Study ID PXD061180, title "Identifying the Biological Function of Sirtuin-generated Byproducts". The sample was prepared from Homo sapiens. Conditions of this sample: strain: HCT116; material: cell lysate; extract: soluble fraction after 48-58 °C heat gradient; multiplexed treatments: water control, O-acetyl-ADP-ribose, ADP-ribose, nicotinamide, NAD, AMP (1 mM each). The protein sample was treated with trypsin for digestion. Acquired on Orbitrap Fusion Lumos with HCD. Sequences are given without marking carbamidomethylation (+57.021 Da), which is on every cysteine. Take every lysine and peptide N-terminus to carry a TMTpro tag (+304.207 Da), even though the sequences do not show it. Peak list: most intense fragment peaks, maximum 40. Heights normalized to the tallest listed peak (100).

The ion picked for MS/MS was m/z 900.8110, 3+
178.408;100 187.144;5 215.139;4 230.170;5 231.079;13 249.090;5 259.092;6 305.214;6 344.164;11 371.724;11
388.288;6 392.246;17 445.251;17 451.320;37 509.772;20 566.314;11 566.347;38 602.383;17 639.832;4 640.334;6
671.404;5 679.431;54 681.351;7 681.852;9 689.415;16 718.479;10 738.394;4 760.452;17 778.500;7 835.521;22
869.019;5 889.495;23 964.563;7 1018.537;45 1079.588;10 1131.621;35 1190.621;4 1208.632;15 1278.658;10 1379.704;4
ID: SPLSAEELM[Oxidation]TIEDEGVLDK
P(correct): 99%
Other possibilities: none
Modified residues: oxidation on M9 | Chemical formula: C104[13C]14H196N22[15N]4O42S | Bond coverage: 17 of 18 | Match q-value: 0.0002 | Source protein: Smoothelin (SMTN, P53814) | Protein positions: 576-594 | Protein's organism: Homo sapiens | Observed mass: 2699.411 Da
Annotation:
178.408;100(unknown) 187.144;5(TI-CO internal) 215.139;4(TI internal) 230.170;5(unknown) 231.079;13(M[Oxidation]T-H2O internal) 249.090;5(M[Oxidation]T internal) 259.092;6(EE internal) 305.214;6(intact tag) 344.164;11(unknown) 371.724;11(unknown)
388.288;6(unknown) 392.246;17(b1) 445.251;17(unknown) 451.320;37(y1) 509.772;20(unknown) 566.314;11(unknown) 566.347;38(y2) 602.383;17(b3) 639.832;4(unknown) 640.334;6(unknown)
671.404;5(b4-H2O) 679.431;54(y3) 681.351;7(unknown) 681.852;9(unknown) 689.415;16(b4) 718.479;10(unknown) 738.394;4(unknown) 760.452;17(b5) 778.500;7(y4) 835.521;22(y5)
869.019;5(unknown) 889.495;23(b6) 964.563;7(y6) 1018.537;45(b7) 1079.588;10(y7) 1131.621;35(b8) 1190.621;4(y8-H2O) 1208.632;15(y8) 1278.658;10(b9) 1379.704;4(b10)